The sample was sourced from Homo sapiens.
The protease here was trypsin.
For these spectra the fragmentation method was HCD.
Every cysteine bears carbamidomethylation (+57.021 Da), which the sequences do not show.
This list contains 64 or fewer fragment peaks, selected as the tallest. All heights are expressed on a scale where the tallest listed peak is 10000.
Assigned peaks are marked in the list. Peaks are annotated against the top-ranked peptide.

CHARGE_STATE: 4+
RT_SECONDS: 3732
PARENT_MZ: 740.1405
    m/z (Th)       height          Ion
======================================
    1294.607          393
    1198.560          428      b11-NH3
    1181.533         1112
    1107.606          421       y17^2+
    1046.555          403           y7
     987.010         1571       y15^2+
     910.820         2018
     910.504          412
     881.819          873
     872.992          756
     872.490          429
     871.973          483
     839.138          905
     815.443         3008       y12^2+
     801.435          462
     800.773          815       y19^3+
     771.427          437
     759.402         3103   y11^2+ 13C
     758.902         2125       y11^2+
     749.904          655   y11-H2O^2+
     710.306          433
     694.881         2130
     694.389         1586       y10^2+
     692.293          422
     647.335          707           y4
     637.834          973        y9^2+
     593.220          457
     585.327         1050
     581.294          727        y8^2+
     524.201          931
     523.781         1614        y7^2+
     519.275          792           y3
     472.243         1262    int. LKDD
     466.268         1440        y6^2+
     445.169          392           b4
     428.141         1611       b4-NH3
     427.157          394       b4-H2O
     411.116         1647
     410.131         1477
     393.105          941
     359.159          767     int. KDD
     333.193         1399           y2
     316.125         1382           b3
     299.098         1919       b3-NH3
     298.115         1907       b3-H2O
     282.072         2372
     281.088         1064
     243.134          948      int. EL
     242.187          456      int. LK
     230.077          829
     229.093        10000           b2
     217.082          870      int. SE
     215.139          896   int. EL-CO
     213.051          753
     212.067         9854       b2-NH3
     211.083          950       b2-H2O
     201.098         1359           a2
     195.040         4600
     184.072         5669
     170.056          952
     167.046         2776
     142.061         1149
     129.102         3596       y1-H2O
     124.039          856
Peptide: NNSELSVLKDDILEILDDRKQWWK, high
Matched intensity: 61% | Bond coverage: 16 of 23 | Species: Homo sapiens | Observed mass: 2956.533 Da | Stretches of unproven order: S6-V7, L8-K9, D10-I12, R19-K20, W23-K24